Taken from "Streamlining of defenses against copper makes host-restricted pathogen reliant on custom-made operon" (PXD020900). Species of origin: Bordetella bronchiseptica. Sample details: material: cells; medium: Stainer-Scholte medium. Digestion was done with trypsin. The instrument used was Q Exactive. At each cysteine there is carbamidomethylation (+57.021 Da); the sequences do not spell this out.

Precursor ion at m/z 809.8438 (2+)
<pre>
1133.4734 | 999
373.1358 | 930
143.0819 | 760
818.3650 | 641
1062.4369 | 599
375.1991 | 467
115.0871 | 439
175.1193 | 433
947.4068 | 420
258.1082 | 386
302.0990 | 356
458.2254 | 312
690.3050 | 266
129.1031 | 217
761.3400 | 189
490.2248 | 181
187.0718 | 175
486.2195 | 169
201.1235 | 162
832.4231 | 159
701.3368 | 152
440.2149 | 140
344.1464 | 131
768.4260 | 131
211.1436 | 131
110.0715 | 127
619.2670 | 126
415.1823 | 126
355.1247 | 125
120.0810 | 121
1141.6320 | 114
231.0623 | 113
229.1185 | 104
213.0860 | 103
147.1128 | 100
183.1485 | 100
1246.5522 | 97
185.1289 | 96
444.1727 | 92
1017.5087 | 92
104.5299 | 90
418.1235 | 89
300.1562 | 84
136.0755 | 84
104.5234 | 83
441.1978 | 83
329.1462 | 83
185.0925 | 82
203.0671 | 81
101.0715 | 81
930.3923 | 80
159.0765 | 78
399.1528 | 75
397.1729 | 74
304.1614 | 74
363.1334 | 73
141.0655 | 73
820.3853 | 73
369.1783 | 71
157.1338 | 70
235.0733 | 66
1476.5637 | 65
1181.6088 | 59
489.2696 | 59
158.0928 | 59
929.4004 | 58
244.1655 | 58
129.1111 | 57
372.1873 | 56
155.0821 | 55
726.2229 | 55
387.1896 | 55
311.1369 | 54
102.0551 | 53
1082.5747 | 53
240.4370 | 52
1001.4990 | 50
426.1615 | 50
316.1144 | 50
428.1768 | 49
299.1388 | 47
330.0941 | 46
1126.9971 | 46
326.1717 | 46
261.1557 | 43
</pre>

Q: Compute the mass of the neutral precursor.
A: By the relation M = (m/z − 1.00728) × 2, M is 1617.673 Da.

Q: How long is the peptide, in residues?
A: Number of residues: 16.

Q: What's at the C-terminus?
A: R (arginine).

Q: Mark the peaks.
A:
y1	175.1193
y2	304.1614
y3	375.1991
y4	490.2248
y5	619.2670
y6	690.3050
y7	761.3400
y8	818.3650
y9	947.4068
y10	1062.4369
y11	1133.4734
y12	1246.5522
b2	143.0819
b3	258.1082
b4	373.1358
b5	486.2195
y1-NH3	158.0928
b4-H2O	355.1247
a2	115.0871
a5	458.2254
int(IA-CO)	157.1338
int(AD-CO)	159.0765
int(IA)	185.1289
int(AD)	187.0718
int(DI-CO)	201.1235
int(DD-CO)	203.0671
int(DI)	229.1185
int(DD)	231.0623
int(DIA)	300.1562
int(ADD)	302.0990
int(ADE)	316.1144
int(EGAA)	329.1462
int(DDI)	344.1464
int(ADDI)	415.1823
immonium E	102.0551

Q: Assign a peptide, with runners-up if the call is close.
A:
1. AADDIADEGAAEDAER (confidence 0.99)

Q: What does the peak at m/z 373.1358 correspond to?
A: The identity of the m/z 373.1358 peak is b4: the first 4 residues (AADD), charge 1+.

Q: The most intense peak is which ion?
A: Ion y11 is the peak at m/z 1133.4734: the last 11 residues (ADEGAAEDAER), charge 1+.

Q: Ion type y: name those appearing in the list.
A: y1, y2, y3, y4, y5, y6, y7, y8, y9, y10, y11 and y12.